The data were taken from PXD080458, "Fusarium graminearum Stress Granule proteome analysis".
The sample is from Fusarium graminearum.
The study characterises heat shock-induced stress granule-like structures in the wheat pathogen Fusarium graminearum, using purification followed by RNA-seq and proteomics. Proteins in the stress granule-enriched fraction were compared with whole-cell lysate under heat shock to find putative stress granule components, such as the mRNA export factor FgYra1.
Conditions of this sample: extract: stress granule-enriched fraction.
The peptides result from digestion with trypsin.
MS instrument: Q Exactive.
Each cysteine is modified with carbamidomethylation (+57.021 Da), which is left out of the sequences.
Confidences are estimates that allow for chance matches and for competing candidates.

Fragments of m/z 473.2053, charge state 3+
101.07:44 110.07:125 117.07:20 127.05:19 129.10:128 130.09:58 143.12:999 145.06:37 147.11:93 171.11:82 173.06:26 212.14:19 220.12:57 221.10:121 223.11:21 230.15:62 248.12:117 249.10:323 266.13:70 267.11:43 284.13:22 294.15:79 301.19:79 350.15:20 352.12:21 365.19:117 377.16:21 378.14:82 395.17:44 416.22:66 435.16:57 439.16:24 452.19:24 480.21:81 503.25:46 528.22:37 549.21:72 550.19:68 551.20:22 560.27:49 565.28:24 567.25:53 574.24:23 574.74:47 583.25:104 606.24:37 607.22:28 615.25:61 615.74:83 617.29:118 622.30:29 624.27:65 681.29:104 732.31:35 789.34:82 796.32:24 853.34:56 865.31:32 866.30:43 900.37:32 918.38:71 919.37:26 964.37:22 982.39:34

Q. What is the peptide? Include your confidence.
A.
1. GIQHEGN[Deamidated]GGSDAM[Oxidation]K | 99%

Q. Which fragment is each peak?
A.
  143.12 a2
  249.10 internal HE-18
  129.10 y1-18
  110.07 imm(H)
  617.29 y7-64
  365.19 y3
  681.29 y7
  147.11 y1
  615.74 y12-17^2+
  171.11 b2
  789.34 y9-64
  480.21 y4
  294.15 y2
  301.19 y3-64
  918.38 y10-64
  266.13 internal QH
  416.22 y4-64
  624.27 y6
  230.15 y2-64
  615.25 y12-18^2+
  130.09 y1-17
  853.34 y9
  567.25 y5
  560.27 y6-64
  503.25 y5-64
  395.17 internal QHE
  101.07 imm(Q)
  267.11 internal HE
  145.06 internal GS
  732.31 y8-64
  982.39 y10
  622.30 b6
  173.06 internal GN[Deamidated]
  439.16 internal HEGN[Deamidated]
  565.28 b5
  796.32 y8
  452.19 internal QHEG
  964.37 y10-18
  284.13 y5^2+
  377.16 internal QHE-18
  117.07 internal GS-28
  127.05 internal GS-18

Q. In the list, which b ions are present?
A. b2, b5 and b6.

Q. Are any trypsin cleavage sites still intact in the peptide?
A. Zero missed sites.

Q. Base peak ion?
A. The peak at m/z 143.12 belongs to a2, i.e. the first 2 residues (GI), charge 1+, minus CO.

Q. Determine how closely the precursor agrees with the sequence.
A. m/z calculated: 473.2053. Resulting error: +0.1 ppm.